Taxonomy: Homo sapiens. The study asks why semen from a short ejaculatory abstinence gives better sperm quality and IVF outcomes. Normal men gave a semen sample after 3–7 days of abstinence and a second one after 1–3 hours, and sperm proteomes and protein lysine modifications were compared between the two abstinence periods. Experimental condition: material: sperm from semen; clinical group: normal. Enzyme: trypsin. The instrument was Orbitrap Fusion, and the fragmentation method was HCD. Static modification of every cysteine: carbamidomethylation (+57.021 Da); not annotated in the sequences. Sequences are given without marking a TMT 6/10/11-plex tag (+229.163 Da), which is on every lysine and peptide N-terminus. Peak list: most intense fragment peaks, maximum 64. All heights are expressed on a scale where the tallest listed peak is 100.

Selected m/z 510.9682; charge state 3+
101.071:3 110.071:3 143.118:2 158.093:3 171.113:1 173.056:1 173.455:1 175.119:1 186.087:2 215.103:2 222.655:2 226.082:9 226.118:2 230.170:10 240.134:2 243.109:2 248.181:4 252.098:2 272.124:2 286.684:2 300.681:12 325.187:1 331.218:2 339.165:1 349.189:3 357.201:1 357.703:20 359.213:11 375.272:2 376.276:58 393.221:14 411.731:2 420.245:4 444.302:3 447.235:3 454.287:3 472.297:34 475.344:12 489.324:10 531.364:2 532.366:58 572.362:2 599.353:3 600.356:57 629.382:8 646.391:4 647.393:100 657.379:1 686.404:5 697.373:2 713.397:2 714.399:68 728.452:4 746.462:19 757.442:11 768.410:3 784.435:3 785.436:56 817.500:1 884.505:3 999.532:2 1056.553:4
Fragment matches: 376.276 [y1] | 475.344 [y2] | 532.366 [y3] | 647.393 [y4] | 746.462 [y5] | 817.500 [y6] | 359.213 [b1] | 472.297 [b2] | 600.356 [b3] | 714.399 [b4] | 785.436 [b5] | 884.505 [b6] | 999.532 [b7] | 1056.553 [b8] | 629.382 [y4-H2O] | 454.287 [b2-H2O] | 697.373 [b4-NH3] | 768.410 [b5-NH3] | 331.218 [a1] | 444.302 [a2] | 572.362 [a3] | 686.404 [a4] | 757.442 [a5] | 143.118 [internal AV-CO] | 158.093 [internal NA-CO] | 171.113 [internal AV] | 173.056 [internal N[Deamidated]G] | 186.087 [internal NA] | 215.103 [internal VN[Deamidated]] | 243.109 [internal QN] | 272.124 [internal VN[Deamidated]G] | 101.071 [imm(Q)] | 230.170 [tag ion]
Match: EIQNAVN[Deamidated]GVK [secure, 99%]
Formula: C61[13C]8H117N15[15N]2O21; Bond coverage: 9 of 9; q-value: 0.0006; Protein: Clusterin (CLU, P10909); Order not fixed by the main ion series: none